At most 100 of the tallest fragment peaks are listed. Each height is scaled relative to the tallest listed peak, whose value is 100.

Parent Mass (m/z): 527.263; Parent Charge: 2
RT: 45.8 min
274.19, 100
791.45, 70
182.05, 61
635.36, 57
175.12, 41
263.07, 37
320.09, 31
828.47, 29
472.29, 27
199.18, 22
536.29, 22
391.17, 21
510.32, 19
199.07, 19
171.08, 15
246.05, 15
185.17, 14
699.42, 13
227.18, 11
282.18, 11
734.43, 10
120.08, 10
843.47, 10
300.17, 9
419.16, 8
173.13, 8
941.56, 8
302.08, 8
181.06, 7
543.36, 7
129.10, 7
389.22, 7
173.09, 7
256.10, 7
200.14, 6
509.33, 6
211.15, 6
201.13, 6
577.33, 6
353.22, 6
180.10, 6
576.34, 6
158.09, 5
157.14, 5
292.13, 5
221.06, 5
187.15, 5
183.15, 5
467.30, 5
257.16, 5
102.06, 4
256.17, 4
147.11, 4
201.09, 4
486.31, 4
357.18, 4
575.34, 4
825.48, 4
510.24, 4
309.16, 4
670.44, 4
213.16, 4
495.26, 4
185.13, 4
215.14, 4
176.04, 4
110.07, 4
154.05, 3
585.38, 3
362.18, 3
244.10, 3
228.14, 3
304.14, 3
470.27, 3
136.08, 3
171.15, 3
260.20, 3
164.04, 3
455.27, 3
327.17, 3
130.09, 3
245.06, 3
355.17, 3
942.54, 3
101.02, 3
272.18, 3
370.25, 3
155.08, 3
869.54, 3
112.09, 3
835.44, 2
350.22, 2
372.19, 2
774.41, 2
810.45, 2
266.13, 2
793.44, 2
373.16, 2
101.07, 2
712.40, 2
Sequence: DM(+15.99)GVVFDVR
Conf.: confident, 99%
PTMs: oxidation on M2
Molecular formula: C45H72N12O15S
Calculated mass: 1052.4961 Da
Intensity explained: 48%
Backbone bonds with an ion: 7 of 8
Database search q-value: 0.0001
Measured neutral mass: 1052.511 Da
Peak assignments:
  175.12 y(1)
  274.19 y(2)
  389.22 y(3)
  536.29 y(4)
  635.36 y(5)
  734.43 y(6)
  791.45 y(7)
  263.07 b(2)
  320.09 b(3)
  419.16 b(4)
  158.09 y(1)-NH3
  257.16 y(2)-NH3
  372.19 y(3)-NH3
  199.07 b(2)-CH4SO
  245.06 b(2)-H2O
  256.10 b(3)-CH4SO
  302.08 b(3)-H2O
  355.17 b(4)-CH4SO
  391.17 a(4)
  495.26 p-CH4SO++
  256.17 int. GVV
  304.14 int. M(+15.99)GV
  362.18 int. VFD
  112.09 Imm-R-NH3
  120.08 Imm-F
Looks chimeric with: ILENIPLSR (2+, m/z 527.82): b(2) 227.18, b(4) 470.27, y(4) 472.29, y(5) 585.38, y(6) 699.42, y(7) 828.47

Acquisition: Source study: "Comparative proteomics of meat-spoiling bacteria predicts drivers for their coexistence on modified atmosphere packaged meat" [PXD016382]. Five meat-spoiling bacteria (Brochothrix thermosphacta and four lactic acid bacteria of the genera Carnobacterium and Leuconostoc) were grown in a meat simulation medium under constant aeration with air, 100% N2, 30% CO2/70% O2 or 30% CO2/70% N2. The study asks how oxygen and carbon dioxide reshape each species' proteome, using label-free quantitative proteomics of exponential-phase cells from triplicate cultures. Conditions of this sample: material: bacterial cells; medium: meat simulation medium; time: exponential growth phase. enzyme=trypsin. Fragmentation: HCD; instrument: Q Exactive HF-X.